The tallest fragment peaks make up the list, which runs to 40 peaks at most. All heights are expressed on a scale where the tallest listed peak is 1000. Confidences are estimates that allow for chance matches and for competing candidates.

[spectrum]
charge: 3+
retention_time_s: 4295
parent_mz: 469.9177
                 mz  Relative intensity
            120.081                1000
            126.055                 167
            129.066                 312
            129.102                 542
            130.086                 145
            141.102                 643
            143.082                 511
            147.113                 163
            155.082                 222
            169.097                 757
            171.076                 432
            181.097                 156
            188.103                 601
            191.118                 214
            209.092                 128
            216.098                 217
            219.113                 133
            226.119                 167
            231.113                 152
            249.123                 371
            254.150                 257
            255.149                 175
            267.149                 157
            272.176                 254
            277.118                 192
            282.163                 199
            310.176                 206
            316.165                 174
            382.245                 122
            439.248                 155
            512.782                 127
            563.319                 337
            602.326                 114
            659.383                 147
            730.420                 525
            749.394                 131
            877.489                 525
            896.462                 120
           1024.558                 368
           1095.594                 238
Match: NTPAFFAERLNK (prob. 99%)
Modified residues: none; Calculated mass: 1406.7306 Da; Error: +0.4 ppm; Backbone bonds with an ion: 7 of 11; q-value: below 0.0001; Protein: Annexin A11 (Anxa11, P97384); Species: Mus musculus; Precursor neutral mass: 1406.731 Da
Ions assigned: immonium F (120.081), y(1)-H2O (129.102), y(1)-NH3 (130.086), y(1) (147.113), a(2) (188.103), b(2) (216.098), internal-PAF (316.165), y(7)²⁺ (439.248), y(8)²⁺ (512.782), y(5) (659.383), y(6) (730.420), y(7) (877.489), y(8) (1024.558), y(9) (1095.594)

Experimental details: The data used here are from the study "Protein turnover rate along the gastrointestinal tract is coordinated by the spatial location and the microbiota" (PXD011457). Source species: Mus musculus. Sample details: fraction: SAX fraction pH 11. Protease for the digest: trypsin. Frag. method: HCD.